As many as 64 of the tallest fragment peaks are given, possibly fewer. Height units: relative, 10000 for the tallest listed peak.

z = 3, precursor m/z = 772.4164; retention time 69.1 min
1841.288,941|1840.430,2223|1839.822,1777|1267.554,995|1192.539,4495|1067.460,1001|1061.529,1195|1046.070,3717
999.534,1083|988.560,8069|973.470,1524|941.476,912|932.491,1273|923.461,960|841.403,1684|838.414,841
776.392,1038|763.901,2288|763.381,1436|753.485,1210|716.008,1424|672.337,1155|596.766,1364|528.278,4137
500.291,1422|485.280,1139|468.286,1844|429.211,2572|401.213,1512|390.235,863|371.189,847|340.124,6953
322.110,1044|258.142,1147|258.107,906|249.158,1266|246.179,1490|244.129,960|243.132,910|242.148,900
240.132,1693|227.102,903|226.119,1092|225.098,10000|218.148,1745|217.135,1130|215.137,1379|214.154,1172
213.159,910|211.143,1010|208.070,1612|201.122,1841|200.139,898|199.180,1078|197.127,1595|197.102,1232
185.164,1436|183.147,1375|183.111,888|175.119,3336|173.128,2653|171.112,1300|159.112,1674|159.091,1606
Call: SHDPEEAIRHDVIVTIITAAK [tentative]
Matched peaks:
1841.288,941 unassigned|1840.430,2223 unassigned|1839.822,1777 unassigned|1267.554,995 unassigned|1192.539,4495 unassigned|1067.460,1001 unassigned|1061.529,1195 unassigned|1046.070,3717 y19++
999.534,1083 unassigned|988.560,8069 y18++|973.470,1524 unassigned|941.476,912 unassigned|932.491,1273 unassigned|923.461,960 unassigned|841.403,1684 unassigned|838.414,841 unassigned
776.392,1038 unassigned|763.901,2288 unassigned|763.381,1436 unassigned|753.485,1210 unassigned|716.008,1424 unassigned|672.337,1155 unassigned|596.766,1364 unassigned|528.278,4137 unassigned
500.291,1422 unassigned|485.280,1139 unassigned|468.286,1844 unassigned|429.211,2572 unassigned|401.213,1512 unassigned|390.235,863 y4|371.189,847 unassigned|340.124,6953 b3
322.110,1044 b3-H2O|258.142,1147 unassigned|258.107,906 unassigned|249.158,1266 unassigned|246.179,1490 unassigned|244.129,960 internal-TAA|243.132,910 unassigned|242.148,900 unassigned
240.132,1693 unassigned|227.102,903 unassigned|226.119,1092 internal-TAA-H2O|225.098,10000 b2|218.148,1745 y2|217.135,1130 unassigned|215.137,1379 unassigned|214.154,1172 unassigned
213.159,910 unassigned|211.143,1010 unassigned|208.070,1612 unassigned|201.122,1841 y2-NH3|200.139,898 y2-H2O|199.180,1078 unassigned|197.127,1595 unassigned|197.102,1232 a2
185.164,1436 unassigned|183.147,1375 unassigned|183.111,888 unassigned|175.119,3336 unassigned|173.128,2653 unassigned|171.112,1300 unassigned|159.112,1674 unassigned|159.091,1606 unassigned

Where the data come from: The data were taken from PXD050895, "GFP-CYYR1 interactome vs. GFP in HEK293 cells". The sample material stems from Homo sapiens. The sample: strain: HEK293; material: cell lysate; extract: GFP-Trap affinity pull-down. Protein digestion was performed with trypsin. Instrument used: Q Exactive HF-X. Fragmentation used: HCD.